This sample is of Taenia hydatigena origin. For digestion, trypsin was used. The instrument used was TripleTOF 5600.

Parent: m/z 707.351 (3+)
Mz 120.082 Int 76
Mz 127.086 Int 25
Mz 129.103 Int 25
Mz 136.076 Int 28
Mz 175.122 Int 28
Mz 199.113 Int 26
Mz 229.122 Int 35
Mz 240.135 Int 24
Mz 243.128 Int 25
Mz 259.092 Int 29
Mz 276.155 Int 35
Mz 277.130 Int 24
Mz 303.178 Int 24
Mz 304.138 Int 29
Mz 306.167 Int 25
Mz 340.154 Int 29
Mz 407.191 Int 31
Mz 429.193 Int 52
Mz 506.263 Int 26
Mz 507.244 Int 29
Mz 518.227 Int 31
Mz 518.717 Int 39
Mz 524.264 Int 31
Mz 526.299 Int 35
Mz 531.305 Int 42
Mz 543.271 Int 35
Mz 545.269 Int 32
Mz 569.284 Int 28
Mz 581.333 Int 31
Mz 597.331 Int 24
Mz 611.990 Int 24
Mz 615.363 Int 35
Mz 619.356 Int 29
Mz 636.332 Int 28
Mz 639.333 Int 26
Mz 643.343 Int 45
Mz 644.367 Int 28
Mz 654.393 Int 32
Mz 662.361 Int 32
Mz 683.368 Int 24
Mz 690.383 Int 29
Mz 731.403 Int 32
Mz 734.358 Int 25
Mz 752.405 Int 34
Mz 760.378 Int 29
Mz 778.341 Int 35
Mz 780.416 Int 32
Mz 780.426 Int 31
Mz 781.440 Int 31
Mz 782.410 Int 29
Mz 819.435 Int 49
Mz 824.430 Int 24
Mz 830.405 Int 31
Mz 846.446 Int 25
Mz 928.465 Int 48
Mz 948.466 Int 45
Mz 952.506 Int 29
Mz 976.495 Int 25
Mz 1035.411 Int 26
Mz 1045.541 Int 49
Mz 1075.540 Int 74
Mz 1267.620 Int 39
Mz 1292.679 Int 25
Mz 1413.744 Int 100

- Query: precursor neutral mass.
  Mass (neutral) 2119.031 Da, computed as (m/z − 1.00728) × 3.

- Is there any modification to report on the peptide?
  No, nothing to report.

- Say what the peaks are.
  276.155,y2 +EK
407.191,y3 +M
506.263,y4 +V
619.356,y5 +L
690.383,y6 +A
819.435,y7 +E
948.466,y8 +E
1045.541,y9 +P
846.446,y14^2
429.193,b4
928.465,b8
1075.540,b9 +F
129.103,y1-18
524.264,b5-18
639.333,int(PEEALV)
120.082,immonium F

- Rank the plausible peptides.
  * ADELLKEEFPEEALVMEK [high, 99%]